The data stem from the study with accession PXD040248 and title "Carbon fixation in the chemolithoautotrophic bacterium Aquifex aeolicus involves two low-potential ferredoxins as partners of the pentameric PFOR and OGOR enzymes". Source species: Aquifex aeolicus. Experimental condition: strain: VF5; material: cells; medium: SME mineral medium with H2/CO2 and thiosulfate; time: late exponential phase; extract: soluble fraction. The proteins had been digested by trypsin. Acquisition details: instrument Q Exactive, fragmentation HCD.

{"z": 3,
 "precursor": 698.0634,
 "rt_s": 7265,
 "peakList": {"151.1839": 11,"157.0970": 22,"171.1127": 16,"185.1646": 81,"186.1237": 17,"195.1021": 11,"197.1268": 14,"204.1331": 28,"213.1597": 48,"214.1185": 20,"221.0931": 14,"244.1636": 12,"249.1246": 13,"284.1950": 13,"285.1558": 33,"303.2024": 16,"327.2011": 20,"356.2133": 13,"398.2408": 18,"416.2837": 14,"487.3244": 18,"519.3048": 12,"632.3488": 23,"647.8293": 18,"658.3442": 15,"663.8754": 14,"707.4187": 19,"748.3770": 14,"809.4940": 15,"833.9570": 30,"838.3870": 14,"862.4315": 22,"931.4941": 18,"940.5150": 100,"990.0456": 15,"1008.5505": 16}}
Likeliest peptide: IVNVLRNPEEEVNVALVGK
Match probability: 99%
Elemental formula: C92H158N26O29 | Calculated mass: 2091.1688 Da | Precursor error: -0.2 ppm | Bonds covered: 9 of 18 | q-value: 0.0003 | Protein match: CTP synthase (pyrG, O67353) | Position in protein: 278-296 | Taxon: Aquifex aeolicus
Peak labels: 157.0970 VG internal, 171.1127 VA internal, 185.1646 a2, 186.1237 y2-18, 204.1331 y2, 213.1597 b2, 214.1185 VN internal, 244.1636 y5(2+), 284.1950 VAL internal, 285.1558 NVA internal, 303.2024 y3, 327.2011 b3, 398.2408 NVAL internal, 416.2837 y4, 487.3244 y5, 809.4940 b7, 833.9570 y15(2+), 931.4941 y17-18(2+), 940.5150 y17(2+), 990.0456 y18(2+)